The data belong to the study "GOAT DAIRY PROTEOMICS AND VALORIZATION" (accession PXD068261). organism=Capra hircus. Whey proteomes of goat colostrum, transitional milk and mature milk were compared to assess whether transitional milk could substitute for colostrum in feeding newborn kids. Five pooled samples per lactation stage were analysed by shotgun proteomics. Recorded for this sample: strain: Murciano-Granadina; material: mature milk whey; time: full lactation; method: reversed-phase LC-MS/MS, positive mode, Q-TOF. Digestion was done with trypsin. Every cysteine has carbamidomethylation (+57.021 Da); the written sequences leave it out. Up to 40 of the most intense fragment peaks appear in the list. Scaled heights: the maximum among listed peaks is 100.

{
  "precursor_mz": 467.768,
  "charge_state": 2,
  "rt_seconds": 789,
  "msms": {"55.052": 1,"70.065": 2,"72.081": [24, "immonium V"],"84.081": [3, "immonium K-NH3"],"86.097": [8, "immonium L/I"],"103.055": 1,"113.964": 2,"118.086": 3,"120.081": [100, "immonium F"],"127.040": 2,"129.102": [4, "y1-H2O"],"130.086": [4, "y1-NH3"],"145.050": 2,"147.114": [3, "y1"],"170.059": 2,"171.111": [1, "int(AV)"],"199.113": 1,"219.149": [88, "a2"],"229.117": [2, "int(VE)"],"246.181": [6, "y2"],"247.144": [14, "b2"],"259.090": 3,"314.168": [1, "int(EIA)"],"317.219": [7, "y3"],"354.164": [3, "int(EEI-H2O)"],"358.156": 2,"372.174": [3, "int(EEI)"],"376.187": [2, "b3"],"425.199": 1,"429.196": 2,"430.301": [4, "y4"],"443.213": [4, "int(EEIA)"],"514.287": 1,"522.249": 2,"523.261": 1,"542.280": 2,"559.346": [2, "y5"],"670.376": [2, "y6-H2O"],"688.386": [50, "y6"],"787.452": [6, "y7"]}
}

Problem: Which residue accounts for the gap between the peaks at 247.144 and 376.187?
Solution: The match is glutamate (E): gap 129.043, residue mass 129.043.

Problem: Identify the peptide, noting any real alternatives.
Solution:
- FVEEIAVK: near certain, 99%

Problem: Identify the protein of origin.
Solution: Polymeric immunoglobulin receptor (A0A8C2R8E7), residues 611 to 618; it is shared, with other genes numbering 3.

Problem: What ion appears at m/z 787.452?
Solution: m/z 787.452, ion y7, the last 7 residues (VEEIAVK), charge 1+.

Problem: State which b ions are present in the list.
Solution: b2 and b3.

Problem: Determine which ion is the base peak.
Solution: The peak at m/z 120.081 is assigned to immonium F, which represents the immonium ion of phenylalanine.